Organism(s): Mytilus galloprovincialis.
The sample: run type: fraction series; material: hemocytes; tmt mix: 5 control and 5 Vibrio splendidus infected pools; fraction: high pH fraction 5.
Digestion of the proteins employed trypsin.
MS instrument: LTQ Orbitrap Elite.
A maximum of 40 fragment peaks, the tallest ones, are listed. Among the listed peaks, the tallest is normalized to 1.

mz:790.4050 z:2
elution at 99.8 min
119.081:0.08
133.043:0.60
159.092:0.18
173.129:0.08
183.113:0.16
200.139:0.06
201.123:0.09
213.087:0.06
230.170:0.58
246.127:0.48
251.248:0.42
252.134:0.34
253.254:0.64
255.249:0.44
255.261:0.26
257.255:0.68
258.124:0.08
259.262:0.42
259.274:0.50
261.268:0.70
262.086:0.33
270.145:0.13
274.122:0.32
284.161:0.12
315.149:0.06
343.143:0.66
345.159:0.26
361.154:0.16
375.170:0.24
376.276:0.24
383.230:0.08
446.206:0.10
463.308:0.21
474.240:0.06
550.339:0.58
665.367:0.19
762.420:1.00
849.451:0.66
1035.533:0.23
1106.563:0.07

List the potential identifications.
VTC[Carbamidomethyl]LAWSPDSSK[TMT6plex]
Estimated confidence: 99%

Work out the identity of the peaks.
376.276,y1
463.308,y2
550.339,y3
665.367,y4
762.420,y5
849.451,y6
1035.533,y7
1106.563,y8
201.123,b2
361.154,b3
474.240,b4
183.113,b2-18
343.143,b3-18
173.129,a2
345.159,internal C[Carbamidomethyl]LA
375.170,internal TC[Carbamidomethyl]L
446.206,internal TC[Carbamidomethyl]LA
133.043,Imm-C(cam)
159.092,Imm-W
230.170,intact tag

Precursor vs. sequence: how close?
Compared with the calculated m/z (790.4030), the error amounts to +2.5 ppm.

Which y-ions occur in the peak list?
y1, y2, y3, y4, y5, y6, y7 and y8.

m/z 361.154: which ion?
m/z 361.154: b3, the first 3 residues (VTC), charge 1+.

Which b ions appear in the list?
b2, b3 and b4.